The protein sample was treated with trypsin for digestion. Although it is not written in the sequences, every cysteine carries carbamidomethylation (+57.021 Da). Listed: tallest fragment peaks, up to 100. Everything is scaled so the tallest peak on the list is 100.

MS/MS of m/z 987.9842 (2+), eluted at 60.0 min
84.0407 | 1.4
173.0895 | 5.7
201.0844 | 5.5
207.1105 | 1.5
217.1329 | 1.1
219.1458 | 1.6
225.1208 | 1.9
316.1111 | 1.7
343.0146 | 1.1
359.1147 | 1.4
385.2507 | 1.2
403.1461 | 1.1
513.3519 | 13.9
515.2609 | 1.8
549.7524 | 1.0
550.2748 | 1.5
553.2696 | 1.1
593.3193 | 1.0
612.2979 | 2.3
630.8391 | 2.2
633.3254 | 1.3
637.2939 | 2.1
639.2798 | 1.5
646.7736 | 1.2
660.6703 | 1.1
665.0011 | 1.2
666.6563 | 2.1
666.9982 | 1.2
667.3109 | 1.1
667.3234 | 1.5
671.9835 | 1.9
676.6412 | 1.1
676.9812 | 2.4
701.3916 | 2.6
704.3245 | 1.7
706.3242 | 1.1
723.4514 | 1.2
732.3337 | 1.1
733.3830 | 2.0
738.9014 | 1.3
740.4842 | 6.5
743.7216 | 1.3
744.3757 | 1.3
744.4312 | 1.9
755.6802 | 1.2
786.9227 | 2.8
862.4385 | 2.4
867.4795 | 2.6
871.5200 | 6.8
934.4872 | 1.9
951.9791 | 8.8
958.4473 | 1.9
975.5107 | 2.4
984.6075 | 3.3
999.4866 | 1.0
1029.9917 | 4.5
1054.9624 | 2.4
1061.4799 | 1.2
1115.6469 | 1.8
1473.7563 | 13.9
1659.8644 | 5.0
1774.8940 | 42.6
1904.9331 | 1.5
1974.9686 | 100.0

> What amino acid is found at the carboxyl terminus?
Lysine [K].

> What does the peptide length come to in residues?
It contains 17 residues.

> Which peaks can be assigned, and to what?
[(1974.9686, "p"), (1774.8940, "y15"), (1473.7563, "y12"), (513.3519, "y4"), (871.5200, "y7"), (740.4842, "y6"), (173.0895, "a2"), (201.0844, "b2"), (1659.8644, "y14"), (984.6075, "y8"), (786.9227, "y13^2"), (1115.6469, "y9"), (316.1111, "b3"), (723.4514, "y6-NH3"), (403.1461, "b4")]

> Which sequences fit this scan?
AEDSVNDEMLMNIPLRK, 0.99

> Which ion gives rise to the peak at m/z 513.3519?
For m/z 513.3519, the assignment is y4: the last 4 residues (PLRK), charge 1+.

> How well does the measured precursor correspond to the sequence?
A theoretical m/z of 987.9848 puts the error at -0.6 ppm.

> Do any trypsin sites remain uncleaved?
missed=1; after R16.